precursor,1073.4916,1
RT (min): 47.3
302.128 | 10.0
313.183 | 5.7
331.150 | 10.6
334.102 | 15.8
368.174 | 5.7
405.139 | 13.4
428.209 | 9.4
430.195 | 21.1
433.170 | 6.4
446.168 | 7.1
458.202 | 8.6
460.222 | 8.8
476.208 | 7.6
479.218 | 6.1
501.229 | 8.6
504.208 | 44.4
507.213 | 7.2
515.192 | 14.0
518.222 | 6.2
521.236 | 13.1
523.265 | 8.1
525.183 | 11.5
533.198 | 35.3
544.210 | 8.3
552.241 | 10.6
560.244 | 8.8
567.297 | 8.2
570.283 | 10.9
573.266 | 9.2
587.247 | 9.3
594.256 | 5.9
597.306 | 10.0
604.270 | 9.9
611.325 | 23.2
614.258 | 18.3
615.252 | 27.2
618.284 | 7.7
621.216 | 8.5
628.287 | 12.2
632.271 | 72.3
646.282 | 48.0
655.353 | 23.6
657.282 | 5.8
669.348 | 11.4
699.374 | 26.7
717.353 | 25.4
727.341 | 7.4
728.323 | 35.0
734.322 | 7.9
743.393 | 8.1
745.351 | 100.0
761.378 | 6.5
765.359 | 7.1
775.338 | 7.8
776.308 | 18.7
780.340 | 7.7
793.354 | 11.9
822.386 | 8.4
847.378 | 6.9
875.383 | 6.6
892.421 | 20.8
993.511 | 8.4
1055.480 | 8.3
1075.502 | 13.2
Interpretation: VSDMAQLFY, 99%
PTMs: none
Elemental formula: C49H72N10O15S
Precursor error: -5.2 ppm
Share of listed intensity explained: 46%
Bond coverage: 6 of 8
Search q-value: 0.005
From protein: Sterol 26-hydroxylase, mitochondrial (CYP27A1, Q02318)
Position in protein: 202-210
Neutral mass: 1072.484 Da
Residues whose order the peaks leave open: V1-D3
Identified fragments: b3+ at 302.128, internal AQL at 313.183, internal SDM at 334.102, internal SDMA at 405.139, b4+ at 433.170, internal DMAQ at 446.168, a5+ at 476.208, b5+ at 504.208, y4+ at 570.283, a6+ at 604.270, b6-H2O+ at 614.258, b6-NH3+ at 615.252, b6+ at 632.271, a7+ at 717.353, b7-H2O+ at 727.341, b7-NH3+ at 728.323, b7+ at 745.351, b8-NH3+ at 875.383, b8+ at 892.421, precursor-H2O+ at 1055.480

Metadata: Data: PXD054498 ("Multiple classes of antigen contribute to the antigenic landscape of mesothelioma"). Sample organism: Homo sapiens. Experimental condition: material: pleural effusion cells; clinical group: epithelioid malignant pleural mesothelioma; extract: HLA class I peptides (W6/32 immunoprecipitation). Keep in mind that nobody digested this sample with a protease before measuring it. Instrument used: Bruker Daltonics timsTOF series.